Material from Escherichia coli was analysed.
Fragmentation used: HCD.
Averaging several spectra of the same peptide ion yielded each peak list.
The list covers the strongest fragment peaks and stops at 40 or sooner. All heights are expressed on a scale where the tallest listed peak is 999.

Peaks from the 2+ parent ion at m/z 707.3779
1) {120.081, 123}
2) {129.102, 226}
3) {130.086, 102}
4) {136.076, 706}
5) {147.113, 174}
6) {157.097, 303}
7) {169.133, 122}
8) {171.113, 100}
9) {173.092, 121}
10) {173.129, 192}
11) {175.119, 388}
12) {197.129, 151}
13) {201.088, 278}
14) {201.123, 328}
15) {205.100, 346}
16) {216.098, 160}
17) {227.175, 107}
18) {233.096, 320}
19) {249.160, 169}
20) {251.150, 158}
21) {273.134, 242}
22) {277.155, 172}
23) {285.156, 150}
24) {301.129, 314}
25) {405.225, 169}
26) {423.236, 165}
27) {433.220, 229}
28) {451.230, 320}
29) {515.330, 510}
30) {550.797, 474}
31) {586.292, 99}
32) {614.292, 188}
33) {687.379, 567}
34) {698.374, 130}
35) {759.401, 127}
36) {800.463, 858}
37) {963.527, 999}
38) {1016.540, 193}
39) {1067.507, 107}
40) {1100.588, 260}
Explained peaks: y8 = 963.527, y7 = 800.463, Y immonium = 136.076, y6 = 687.379, y4 = 515.330, y9(2+) = 550.797, y1 = 175.119, b4 = 451.230, HY internal = 301.129, b2 = 201.088, y9 = 1100.588, HY-CO internal = 273.134, b4-H2O = 433.220, b5 = 614.292, YI internal = 277.155, YI-CO internal = 249.160, a4 = 423.236, IH internal = 251.150, p-H2O(2+) = 698.374, a2 = 173.092, IG internal = 171.113, a5 = 586.292
Candidate sequences:
#1 EAIHYIGDLVQR | very high, 99%
Calculated monoisotopic mass: 1412.7412 Da
Share of listed intensity explained: 69%
Cleavages seen: 7 of 11
From protein: DNA-directed RNA polymerase subunit alpha (rpoA, P0A7Z4)
Location: 273-284